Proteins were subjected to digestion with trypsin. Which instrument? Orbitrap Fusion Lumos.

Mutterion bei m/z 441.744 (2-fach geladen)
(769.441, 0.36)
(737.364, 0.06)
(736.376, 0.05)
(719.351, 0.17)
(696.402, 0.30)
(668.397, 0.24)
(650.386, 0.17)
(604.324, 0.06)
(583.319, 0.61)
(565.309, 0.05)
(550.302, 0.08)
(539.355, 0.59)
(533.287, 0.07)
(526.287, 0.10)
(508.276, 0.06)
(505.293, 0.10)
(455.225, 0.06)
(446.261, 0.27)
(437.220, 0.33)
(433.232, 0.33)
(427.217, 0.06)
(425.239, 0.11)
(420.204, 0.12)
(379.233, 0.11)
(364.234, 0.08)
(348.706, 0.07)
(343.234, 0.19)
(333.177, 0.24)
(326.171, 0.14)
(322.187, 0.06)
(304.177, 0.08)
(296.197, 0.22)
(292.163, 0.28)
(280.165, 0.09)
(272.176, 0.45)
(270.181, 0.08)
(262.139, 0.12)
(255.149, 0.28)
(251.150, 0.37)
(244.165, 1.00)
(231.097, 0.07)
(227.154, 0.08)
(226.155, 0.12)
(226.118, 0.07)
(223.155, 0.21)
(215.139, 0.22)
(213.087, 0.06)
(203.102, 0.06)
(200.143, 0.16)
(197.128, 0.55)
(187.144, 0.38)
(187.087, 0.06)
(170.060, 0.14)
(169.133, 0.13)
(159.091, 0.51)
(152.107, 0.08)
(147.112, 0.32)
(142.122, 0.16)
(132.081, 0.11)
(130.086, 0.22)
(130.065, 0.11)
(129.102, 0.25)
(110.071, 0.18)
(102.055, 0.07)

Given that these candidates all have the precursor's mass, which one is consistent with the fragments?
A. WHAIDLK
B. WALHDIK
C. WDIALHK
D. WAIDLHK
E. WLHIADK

E
Matched b and y ion counts: 5 for A, 5 for B, 4 for C, 4 for D and 9 for E.

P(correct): 0.99
Interpreted peaks: 583.32 = y(5), 159.09 = imm W, 272.18 = a(2), 433.23 = precursor-NH3^2, 147.11 = y(1), 696.40 = y(6), 292.16 = y(5)^2, 446.26 = y(4), 129.10 = y(1)-H2O, 333.18 = y(3), 130.09 = y(1)-NH3, 110.07 = imm H, 262.14 = y(2), 364.23 = int. LHI, 348.71 = y(6)^2, 322.19 = int. HIA, 565.31 = y(5)-H2O, 736.38 = b(6)